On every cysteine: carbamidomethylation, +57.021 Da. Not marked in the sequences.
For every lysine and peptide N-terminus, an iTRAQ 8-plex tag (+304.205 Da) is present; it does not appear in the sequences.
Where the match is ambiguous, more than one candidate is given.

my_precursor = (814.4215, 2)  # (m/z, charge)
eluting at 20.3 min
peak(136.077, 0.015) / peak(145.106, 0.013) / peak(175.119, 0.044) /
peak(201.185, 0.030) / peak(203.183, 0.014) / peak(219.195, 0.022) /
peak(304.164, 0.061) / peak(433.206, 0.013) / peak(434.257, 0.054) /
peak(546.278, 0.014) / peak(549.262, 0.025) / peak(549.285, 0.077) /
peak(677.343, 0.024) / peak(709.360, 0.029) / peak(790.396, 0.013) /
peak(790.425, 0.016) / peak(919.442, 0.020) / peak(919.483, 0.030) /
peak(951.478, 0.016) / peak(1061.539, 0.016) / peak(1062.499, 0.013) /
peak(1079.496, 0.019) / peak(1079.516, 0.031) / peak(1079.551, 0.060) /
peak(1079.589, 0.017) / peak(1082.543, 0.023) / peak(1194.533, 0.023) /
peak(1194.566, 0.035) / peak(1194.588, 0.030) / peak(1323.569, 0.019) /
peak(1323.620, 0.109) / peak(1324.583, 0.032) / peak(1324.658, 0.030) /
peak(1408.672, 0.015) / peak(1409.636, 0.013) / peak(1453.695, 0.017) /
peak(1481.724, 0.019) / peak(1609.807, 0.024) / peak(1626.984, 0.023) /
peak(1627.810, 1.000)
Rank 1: EDQLEYLEER
Probability correct: 99%
Modifications: only the fixed ones
Elemental formula: C63[13C]7H110N17[15N]O26
Precursor mass error: +14.8 ppm
Intensity explained: 76%
Cleavages seen: 9 of 9
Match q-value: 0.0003
Precursor neutral mass: 1626.828 Da
Order not fixed by the main ion series: none
Explained peaks: 136.08 immonium Y; 175.12 y1; 304.16 y2; 433.21 y3; 434.26 b1; 546.28 y4; 549.29 b2; 677.34 b3; 709.36 y5; 790.43 b4; 919.48 b5; 951.48 y7; 1061.54 y8-H2O; 1062.50 y8-NH3; 1079.55 y8; 1082.54 b6; 1194.57 y9; 1324.66 b8; 1453.70 b9; 1627.81 precursor

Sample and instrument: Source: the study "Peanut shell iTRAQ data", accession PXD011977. In terms of species, the sample is from Arachis hypogaea. Experimental condition: run type: fraction series; material: shell; extract: high-pH reversed-phase peptide fraction; itraq channels: mixed treatment conditions. Protein cleavage by trypsin. Data acquired on TripleTOF 5600.